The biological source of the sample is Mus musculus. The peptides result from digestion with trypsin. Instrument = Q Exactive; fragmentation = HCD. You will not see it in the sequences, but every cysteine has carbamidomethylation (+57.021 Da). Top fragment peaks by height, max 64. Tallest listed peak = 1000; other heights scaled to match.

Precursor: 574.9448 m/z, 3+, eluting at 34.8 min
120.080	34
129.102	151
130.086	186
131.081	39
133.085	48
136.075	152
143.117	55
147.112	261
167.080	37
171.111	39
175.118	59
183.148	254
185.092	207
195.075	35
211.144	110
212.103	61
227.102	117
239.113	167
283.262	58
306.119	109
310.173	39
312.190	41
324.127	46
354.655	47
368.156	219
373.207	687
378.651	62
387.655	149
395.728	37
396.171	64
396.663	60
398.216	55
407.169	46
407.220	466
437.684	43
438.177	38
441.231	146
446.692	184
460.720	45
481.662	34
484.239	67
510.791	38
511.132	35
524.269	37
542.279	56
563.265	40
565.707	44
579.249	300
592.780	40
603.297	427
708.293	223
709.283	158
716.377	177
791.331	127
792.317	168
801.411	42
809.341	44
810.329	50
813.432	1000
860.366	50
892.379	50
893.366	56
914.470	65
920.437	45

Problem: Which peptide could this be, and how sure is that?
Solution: HTEPNETTPLTEPEK
P(correct): 99%

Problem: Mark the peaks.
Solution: 147.112 = y(1) +K, 373.207 = y(3) +PE, 603.297 = y(5) +TE, 716.377 = y(6) +L, 813.432 = y(7) +P, 407.220 = y(7)(2+), 239.113 = b(2) +HT, 368.156 = b(3) +E, 579.249 = b(5) +PN, 708.293 = b(6) +E, 809.341 = b(7) +T, 129.102 = y(1)-H2O, 130.086 = y(1)-NH3, 484.239 = y(4)-H2O, 398.216 = y(7)-H2O(2+), 791.331 = b(7)-H2O, 792.317 = b(7)-NH3, 396.171 = b(7)-H2O(2+), 396.663 = b(7)-NH3(2+), 892.379 = b(8)-H2O, 893.366 = b(8)-NH3, 446.692 = b(8)-H2O(2+), 183.148 = PL-CO internal, 211.144 = PL internal, 212.103 = PN internal, 227.102 = EP internal, 312.190 = TPL internal, 441.231 = PLTE internal